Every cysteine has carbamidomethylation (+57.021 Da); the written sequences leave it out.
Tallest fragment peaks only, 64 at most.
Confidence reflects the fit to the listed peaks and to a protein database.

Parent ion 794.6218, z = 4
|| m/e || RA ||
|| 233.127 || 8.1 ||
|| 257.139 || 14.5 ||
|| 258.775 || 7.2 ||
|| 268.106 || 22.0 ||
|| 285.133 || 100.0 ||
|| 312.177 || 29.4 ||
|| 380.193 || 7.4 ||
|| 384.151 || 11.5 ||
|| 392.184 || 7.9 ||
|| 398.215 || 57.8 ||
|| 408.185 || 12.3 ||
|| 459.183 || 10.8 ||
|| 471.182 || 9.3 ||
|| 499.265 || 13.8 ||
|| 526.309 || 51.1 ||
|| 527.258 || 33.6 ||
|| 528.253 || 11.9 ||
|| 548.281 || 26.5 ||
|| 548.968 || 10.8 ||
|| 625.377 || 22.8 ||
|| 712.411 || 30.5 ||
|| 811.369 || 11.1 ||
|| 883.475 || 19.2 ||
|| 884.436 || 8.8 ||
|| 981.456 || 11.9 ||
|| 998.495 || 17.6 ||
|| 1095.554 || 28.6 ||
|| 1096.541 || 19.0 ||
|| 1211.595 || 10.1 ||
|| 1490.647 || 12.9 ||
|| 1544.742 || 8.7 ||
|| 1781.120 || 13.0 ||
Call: FHLEPMETPVCHM[Oxidation]AVVADPDGNSVTIHR
Estimated confidence: 45%
Runners-up: FHLEPM[Oxidation]ETPVCHMAVVADPDGNSVTIHR - 45%
Source protein: Putative Lactoylglutathione lyase (NITMOv2_0453, A0A0K2G7P0)
Taxon: Nitrospira moscoviensis
Measured neutral mass: 3174.458 Da
Fragment annotation (top candidate):
285.133	b2
398.215	b3
526.309	y4
527.258	b4
712.411	y6
312.177	y2
1095.554	y10
548.281	y10++
625.377	y5
883.475	y8
998.495	y9
257.139	a2
499.265	a4
384.151	int PDGN
471.182	int PDGNS
380.193	int HLE

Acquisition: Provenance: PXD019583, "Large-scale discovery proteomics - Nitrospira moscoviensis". Organism(s): Nitrospira moscoviensis. Soluble proteins: bead/sonication lysis, TCA precipitation, urea, DTT/IAM, trypsin, high pH RP fractionation (8 fractions). Membranes: French press, ultracentrifugation, DDM solubilisation, LysC/trypsin/chymotrypsin digests, Oasis HLB. Nano-LC DDA on Q Exactive Plus, duplicate injections. Proteins were subjected to digestion with trypsin.